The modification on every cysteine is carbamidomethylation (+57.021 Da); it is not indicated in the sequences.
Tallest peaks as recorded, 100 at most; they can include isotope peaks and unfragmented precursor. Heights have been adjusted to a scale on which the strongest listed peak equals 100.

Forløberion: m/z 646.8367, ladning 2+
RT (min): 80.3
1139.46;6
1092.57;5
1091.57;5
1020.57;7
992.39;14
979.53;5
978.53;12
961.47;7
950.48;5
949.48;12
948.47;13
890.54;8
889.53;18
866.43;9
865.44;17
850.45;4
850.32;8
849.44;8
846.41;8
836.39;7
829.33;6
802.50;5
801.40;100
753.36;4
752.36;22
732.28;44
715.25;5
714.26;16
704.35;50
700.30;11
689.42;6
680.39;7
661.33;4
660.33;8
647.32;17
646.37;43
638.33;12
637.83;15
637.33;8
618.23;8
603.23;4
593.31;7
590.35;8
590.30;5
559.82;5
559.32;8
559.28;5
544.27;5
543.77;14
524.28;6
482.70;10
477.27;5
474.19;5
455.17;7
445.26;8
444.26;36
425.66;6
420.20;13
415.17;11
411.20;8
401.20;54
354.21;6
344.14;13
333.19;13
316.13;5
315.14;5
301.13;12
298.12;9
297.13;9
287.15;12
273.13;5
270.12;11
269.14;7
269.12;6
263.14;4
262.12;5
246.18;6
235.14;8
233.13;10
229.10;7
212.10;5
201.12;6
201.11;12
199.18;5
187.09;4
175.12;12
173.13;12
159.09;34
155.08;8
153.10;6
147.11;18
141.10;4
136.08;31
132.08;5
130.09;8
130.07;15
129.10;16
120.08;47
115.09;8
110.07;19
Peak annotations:
| m/z | ion |
|---|---|
| 147.11 | y1 +K |
| 246.18 | y2 +V |
| 637.33 | y5 +NNY |
| 752.36 | y6 +D |
| 865.44 | y7 +I |
| 978.53 | y8 +L |
| 315.14 | b2 +QW |
| 129.10 | y1-H2O |
| 130.09 | y1-NH3 |
| 297.13 | b2-H2O |
| 298.12 | b2-NH3 |
| 411.20 | b3-NH3 |
| 524.28 | b4-NH3 |
| 287.15 | a2 |
| 637.83 | parent-H2O^2+ |
| 136.08 | immonium Y |
| 159.09 | immonium W |
| 638.33 | parent-H2O^2+ isotope |
| 753.36 | y6 isotope |
| 979.53 | y8 isotope |
Sequences that fit: {"QWLIDNNYVK": "99%"}
Modified residues: none
Precursor mass error: +2.1 ppm
Explained intensity: 21%
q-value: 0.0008
From protein: Stress-responsive protein Ish1 (A0A0F7SJV2)
Order not fixed by the main ion series: Q1-W2, N6-Y8
Likely co-fragmented peptide: EGMHYNPYFPGGGIGMGR/3 at m/z 647.29, with y1 175.12, y4 420.20, b4 455.17, b5 618.23, y8 704.35, b6 732.28, y9 801.40, b7 829.33, y10 948.47, b8 992.39, b9 1139.46

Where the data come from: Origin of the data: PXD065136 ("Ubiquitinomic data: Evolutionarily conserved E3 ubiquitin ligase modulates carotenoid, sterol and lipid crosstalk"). Species sampled: Phaffia rhodozyma. Sample conditions: strain: CBS 6938; genotype: wild type; material: cells; time: 12 h culture; extract: K-ε-GG ubiquitin remnant peptide enrichment. Protein digestion was performed with trypsin. Which instrument and fragmentation? Q Exactive HF-X and HCD.